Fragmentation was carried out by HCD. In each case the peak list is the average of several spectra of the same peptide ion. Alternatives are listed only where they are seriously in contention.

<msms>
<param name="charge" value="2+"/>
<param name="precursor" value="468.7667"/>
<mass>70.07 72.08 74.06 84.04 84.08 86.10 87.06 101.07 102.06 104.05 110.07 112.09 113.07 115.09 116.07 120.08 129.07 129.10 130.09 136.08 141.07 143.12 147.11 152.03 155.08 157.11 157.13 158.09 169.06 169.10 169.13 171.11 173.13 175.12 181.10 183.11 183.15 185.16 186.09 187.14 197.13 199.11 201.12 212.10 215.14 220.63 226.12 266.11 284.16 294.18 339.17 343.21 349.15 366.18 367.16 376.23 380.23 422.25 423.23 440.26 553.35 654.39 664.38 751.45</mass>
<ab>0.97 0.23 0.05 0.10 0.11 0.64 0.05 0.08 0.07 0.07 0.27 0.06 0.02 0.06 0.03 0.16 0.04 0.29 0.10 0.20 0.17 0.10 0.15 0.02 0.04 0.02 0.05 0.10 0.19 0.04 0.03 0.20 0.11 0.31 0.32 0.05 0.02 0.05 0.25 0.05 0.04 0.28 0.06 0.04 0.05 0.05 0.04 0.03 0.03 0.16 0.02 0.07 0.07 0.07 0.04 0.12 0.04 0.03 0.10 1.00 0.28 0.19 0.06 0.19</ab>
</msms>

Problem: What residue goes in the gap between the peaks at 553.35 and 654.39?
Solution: A gap of 101.04 fits threonine (T), residue mass 101.05.

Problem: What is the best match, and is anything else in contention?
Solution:
1. ANPTLPPAR - very strong

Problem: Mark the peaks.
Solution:
P immonium 70.07
T immonium 74.06
L/I immonium 86.10
N immonium 87.06
R-NH3 immonium 112.09
y1-H2O 157.11
a2 158.09
b2-NH3 169.06
internal-PA 169.10
internal-PT-CO 171.11
y1 175.12
internal-PT-H2O 181.10
b2 186.09
internal-TL-CO 187.14
internal-TL-H2O 197.13
internal-PT 199.11
internal-NP 212.10
internal-TL 215.14
y4++ 220.63
b3-NH3 266.11
y3 343.21
b4-H2O 366.18
b4-NH3 367.16
y7++ 376.23
y4-H2O 422.25
y4-NH3 423.23
y4 440.26
y5 553.35
y6 654.39
y7 751.45

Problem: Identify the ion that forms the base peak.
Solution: The peak at m/z 440.26 is assigned to y4, which represents the last 4 residues (PPAR), charge 1+.